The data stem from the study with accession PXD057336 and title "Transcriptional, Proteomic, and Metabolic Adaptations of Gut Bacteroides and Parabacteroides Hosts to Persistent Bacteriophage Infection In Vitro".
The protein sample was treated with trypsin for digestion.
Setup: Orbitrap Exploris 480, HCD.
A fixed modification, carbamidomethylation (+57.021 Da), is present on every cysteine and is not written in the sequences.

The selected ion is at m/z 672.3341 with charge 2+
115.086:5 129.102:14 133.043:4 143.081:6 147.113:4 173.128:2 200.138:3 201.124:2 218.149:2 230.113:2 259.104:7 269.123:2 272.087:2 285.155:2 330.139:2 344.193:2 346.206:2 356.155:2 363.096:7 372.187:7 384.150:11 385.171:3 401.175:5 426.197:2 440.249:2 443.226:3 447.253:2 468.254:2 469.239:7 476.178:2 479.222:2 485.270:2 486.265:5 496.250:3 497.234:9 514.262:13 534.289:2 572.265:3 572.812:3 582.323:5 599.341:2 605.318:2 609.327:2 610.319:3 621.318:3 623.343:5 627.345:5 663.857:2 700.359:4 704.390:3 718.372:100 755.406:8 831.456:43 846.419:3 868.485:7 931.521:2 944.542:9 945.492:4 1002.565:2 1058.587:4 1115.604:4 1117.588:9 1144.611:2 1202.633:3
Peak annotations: 147.113 (y1), 755.406 (y7), 868.485 (y8), 363.096 (b3), 476.178 (b4), 129.102 (y1-H2O), 133.043 (immonium C(cam))
Sequences that fit: {"SDCIIGVEHVSK": 0.90}
Elemental formula: C56H94N16O20S
Precursor error: -1.1 ppm
Bonds covered: 4 of 11
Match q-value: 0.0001
From protein: Spermidine/putrescine import ATP-binding protein PotA (potA, A0A412Y2C7)
Protein positions: 4-15
Stretches of unproven order: S1-C3, G6-S11
Likely co-fragmented peptide: AASGNIIPSSTGAAK, charge 2, m/z 672.86; its peaks: 143.081 (b2), 218.149 (y2), 230.113 (b3), 346.206 (y4), 401.175 (b5), 447.253 (y5), 514.262 (b6), 534.289 (y6), 621.318 (y7), 627.345 (b7), 718.372 (y8), 831.456 (y9), 944.542 (y10), 1058.587 (y11), 1115.604 (y12), 1202.633 (y13)